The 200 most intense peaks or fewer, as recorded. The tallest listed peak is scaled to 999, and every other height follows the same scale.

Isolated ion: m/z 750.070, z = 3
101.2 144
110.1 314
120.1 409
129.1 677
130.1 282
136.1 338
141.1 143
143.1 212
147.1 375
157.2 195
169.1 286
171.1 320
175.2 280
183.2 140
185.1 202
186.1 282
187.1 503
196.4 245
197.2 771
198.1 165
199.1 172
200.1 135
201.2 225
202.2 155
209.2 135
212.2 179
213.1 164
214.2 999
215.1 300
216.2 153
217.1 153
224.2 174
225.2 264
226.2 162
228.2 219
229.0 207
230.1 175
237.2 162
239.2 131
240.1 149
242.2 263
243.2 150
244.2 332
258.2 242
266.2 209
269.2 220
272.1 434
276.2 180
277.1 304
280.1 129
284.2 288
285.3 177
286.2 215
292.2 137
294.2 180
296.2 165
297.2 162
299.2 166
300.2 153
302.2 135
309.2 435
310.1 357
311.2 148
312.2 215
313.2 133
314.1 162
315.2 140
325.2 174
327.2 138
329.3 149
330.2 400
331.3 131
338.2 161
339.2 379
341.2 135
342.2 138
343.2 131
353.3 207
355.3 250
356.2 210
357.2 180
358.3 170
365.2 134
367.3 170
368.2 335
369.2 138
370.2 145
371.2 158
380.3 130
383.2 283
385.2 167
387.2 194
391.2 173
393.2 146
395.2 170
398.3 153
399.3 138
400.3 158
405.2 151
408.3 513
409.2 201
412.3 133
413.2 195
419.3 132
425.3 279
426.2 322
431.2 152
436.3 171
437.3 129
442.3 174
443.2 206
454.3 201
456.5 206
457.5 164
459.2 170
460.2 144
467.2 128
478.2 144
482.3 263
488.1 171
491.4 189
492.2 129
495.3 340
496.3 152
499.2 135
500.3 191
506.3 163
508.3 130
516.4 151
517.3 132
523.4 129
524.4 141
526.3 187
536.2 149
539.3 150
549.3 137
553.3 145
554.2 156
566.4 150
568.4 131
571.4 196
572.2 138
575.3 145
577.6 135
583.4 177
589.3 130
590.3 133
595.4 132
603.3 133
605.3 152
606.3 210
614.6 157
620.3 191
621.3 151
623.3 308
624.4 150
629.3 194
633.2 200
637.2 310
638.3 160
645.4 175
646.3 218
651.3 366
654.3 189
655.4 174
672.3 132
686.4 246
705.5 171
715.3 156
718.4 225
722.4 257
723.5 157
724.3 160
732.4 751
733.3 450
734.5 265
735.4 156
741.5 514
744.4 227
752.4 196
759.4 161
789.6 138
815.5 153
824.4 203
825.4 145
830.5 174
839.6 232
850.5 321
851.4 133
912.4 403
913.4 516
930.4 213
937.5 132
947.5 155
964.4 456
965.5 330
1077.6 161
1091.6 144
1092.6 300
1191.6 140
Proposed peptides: {"QINSQTLGLDTLNVQQK[+57.0215]YK": "90%"}
Formula: C97H162N28O33
Share of listed intensity explained: 15%
Bonds covered: 11 of 18
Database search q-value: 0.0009
Residues the ladder does not order: Q1-I2, N3-S4, G8-T11, V14-Q15, K17-Y18
Annotated peaks: a2 at 214.2, y12^2 at 732.4, y1-18 at 129.1, y7 at 964.4, y1 at 147.1, y3 at 495.3, Y immonium at 136.1, y7 isotope at 965.5, y6 at 850.5, y4 at 623.3, b2 at 242.2, y14^2 at 839.6, b4 at 443.2, b5 at 571.4, y8 at 1077.6, y3 isotope at 496.3, y4 isotope at 624.4, y6 isotope at 851.4, b6 at 672.3

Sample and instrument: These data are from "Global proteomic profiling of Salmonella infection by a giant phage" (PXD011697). The sample is from Salmonella phage SPN3US. The sample: material: cells; medium: M9CA medium with glucose. The peptides come from proteins digested with trypsin. Mass spectrometer: Orbitrap Fusion Lumos. Fragment m/z values are accurate only to about 0.5.